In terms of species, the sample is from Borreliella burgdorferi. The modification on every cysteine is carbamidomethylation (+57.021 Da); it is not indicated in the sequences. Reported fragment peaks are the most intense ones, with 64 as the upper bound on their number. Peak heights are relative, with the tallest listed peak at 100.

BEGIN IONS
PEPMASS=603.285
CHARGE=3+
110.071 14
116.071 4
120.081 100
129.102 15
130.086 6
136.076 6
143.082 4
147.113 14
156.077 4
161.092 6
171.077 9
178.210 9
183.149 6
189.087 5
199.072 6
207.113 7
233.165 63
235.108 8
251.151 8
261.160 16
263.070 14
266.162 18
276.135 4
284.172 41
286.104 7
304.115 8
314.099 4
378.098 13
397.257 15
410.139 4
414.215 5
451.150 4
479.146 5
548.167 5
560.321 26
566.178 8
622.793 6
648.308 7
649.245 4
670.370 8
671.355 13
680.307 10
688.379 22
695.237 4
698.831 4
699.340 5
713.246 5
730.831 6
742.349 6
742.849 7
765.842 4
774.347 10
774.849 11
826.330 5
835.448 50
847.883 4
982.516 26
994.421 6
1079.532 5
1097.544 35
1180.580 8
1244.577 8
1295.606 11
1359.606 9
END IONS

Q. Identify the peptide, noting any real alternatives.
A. {"IFSTDM[Oxidation]DFFQYLHK": 0.99}

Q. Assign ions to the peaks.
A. 110.071 is immonium H, 120.081 is immonium F, 129.102 is y1-H2O, 130.086 is y1-NH3, 136.076 is immonium Y, 147.113 is y1, 161.092 is ST-CO internal, 171.077 is ST-H2O internal, 189.087 is ST internal, 207.113 is FS-CO internal, 233.165 is a2, 235.108 is FS internal, 251.151 is LH internal, 261.160 is b2, 263.070 is DM[Oxidation] internal, 266.162 is y2-H2O, 276.135 is FQ internal, 284.172 is y2, 286.104 is STD-H2O internal, 304.115 is STD internal, 378.098 is DM[Oxidation]D internal, 397.257 is y3, 410.139 is M[Oxidation]DF internal, 414.215 is YLH internal, 451.150 is STDM[Oxidation] internal, 479.146 is TDM[Oxidation]D internal, 560.321 is y4, 622.793 is y9²⁺, 648.308 is y10-CH4SO²⁺, 671.355 is y5-NH3, 680.307 is y10²⁺, 688.379 is y5, 698.831 is y11-CH4SO²⁺, 699.340 is y11-CH4SO²⁺ isotope, 730.831 is y11²⁺, 742.349 is y12-CH4SO²⁺, 742.849 is y12-CH4SO²⁺ isotope, 774.347 is y12²⁺, 774.849 is y12²⁺ isotope, 826.330 is b7, 835.448 is y6, 847.883 is y13²⁺, 982.516 is y7, 1079.532 is y8-H2O, 1097.544 is y8, 1180.580 is y9-CH4SO, 1244.577 is y9, 1295.606 is y10-CH4SO, 1359.606 is y10